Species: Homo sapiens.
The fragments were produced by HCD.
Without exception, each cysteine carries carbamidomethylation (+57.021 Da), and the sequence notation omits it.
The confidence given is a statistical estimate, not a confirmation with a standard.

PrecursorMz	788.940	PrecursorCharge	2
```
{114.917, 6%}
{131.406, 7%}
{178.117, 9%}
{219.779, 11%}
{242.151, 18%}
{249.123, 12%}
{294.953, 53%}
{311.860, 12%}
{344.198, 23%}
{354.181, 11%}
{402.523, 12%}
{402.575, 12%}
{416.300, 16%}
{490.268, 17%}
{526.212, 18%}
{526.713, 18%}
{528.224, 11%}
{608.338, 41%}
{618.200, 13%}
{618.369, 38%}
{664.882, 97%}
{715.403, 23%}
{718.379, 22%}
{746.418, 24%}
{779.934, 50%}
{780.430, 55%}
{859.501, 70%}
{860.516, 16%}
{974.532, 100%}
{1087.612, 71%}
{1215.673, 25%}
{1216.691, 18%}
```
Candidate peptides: {"FTLQLDIQSDKIR": 0.99}
PTMs: none; Taxon: Homo sapiens; Neutral mass: 1575.865 Da
Labelled peaks:
  974.532 y8
  664.882 y11^2+
  1087.612 y9
  859.501 y7
  780.430 parent-NH3^2+
  779.934 parent-H2O^2+
  608.338 y10^2+
  1215.673 y10
  746.418 y6
  344.198 b3-H2O
  715.403 y12^2+
  718.379 b6
  242.151 int. LQ
  490.268 b4
  416.300 y3
  249.123 b2